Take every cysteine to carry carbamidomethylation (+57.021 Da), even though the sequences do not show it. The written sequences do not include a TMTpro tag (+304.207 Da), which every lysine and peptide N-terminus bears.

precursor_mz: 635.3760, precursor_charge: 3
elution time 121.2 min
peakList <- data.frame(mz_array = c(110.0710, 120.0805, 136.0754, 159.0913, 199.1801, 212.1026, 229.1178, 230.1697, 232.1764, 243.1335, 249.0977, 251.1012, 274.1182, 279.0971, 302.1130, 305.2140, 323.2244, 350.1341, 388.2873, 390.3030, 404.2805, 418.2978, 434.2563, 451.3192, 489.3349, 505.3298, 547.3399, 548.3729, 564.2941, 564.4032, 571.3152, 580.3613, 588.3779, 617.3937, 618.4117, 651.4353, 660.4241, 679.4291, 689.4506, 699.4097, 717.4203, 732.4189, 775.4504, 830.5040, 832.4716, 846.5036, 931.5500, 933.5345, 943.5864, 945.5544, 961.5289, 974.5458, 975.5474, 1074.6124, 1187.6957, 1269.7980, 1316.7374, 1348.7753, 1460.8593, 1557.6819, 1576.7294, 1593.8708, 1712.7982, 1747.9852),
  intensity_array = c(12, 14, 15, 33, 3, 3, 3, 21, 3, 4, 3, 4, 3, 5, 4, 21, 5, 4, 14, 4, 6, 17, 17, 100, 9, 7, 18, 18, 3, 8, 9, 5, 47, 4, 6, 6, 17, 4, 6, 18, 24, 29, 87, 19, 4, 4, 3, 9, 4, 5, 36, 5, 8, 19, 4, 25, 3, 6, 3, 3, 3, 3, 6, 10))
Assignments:
451.3192: y_1 +K
588.3779: y_2 +H
717.4203: y_3 +E
830.5040: y_4 +I
943.5864: y_5 +L
434.2563: b_1 +E
547.3399: b_2 +L
660.4241: b_3 +I
775.4504: b_4 +D
961.5289: b_5 +W
1074.6124: b_6 +L
1187.6957: b_7 +I
1316.7374: b_8 +E
699.4097: y_3-H2O
933.5345: a_5
229.1178: internal-ID
243.1335: internal-IE
274.1182: internal-DW-CO
302.1130: internal-DW
110.0710: imm(H)
159.0913: imm(W)
305.2140: whole tag
Possible identities:
1. ELIDWLIEHK [99%]
Modifications: only the fixed ones
Chemical formula: C77[13C]14H144N16[15N]4O23
Mass error: -0.1 ppm
Intensity explained: 61%
Measured neutral mass: 1903.106 Da
Order not shown by the fragments: none

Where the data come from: Sample from Mus musculus. Sample conditions: material: chondrocytes; extract: total protein (unenriched); fraction: 01. The sample was digested using trypsin. Spectra were acquired on Orbitrap Fusion Lumos.